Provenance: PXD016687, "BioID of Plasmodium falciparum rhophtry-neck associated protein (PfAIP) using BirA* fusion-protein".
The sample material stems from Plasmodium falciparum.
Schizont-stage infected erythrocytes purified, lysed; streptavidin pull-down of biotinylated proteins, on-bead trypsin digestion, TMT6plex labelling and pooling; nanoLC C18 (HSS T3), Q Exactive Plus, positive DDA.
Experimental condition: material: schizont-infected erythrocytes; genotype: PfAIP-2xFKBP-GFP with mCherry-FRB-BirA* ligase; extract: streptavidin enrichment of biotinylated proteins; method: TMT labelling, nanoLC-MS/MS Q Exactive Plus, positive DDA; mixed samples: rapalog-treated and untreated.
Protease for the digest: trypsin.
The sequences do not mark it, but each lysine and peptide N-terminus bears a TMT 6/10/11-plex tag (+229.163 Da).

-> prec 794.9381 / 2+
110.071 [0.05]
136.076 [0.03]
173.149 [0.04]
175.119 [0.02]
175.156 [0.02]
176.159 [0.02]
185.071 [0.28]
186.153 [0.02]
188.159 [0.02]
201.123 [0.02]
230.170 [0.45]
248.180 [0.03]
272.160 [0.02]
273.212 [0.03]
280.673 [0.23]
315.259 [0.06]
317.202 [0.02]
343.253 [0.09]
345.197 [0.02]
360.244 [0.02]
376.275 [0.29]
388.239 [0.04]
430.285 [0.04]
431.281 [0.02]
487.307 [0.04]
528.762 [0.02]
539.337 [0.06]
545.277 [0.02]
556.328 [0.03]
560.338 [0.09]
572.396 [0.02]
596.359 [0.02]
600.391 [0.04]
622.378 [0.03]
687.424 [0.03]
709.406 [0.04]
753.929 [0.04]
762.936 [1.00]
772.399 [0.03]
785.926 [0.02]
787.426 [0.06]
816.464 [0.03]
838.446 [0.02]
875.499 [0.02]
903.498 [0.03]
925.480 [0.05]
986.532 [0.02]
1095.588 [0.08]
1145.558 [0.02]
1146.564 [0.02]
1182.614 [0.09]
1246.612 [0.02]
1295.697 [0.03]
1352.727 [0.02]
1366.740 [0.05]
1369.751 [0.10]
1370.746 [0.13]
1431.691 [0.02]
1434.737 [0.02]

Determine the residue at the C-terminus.
K, that is, lysine.

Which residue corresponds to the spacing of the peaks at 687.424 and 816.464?
The gap is 129.040, which matches glutamate (E), residue mass 129.043.

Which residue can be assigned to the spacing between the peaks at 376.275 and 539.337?
The residue mass of tyrosine (Y) is 163.063, which matches the gap of 163.062.

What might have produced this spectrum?
1. LSGLSESM(ox)YK (99%)

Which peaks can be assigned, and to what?
136.076 imm(Y) | 230.170 tag ion | 315.259 a1 | 343.253 b1 | 376.275 y1 | 430.285 b2 | 487.307 b3 | 539.337 y2 | 572.396 a4 | 600.391 b4 | 622.378 y3-CH4SO | 687.424 b5 | 709.406 y4-CH4SO | 762.936 precursor-CH4SO 2+ | 785.926 precursor-H2O 2+ | 816.464 b6 | 838.446 y5-CH4SO | 875.499 a7 | 903.498 b7 | 925.480 y6-CH4SO | 986.532 b8-CH4SO | 1095.588 y8-CH4SO | 1182.614 y9-CH4SO | 1246.612 y9

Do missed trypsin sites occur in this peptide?
Missed sites: 0.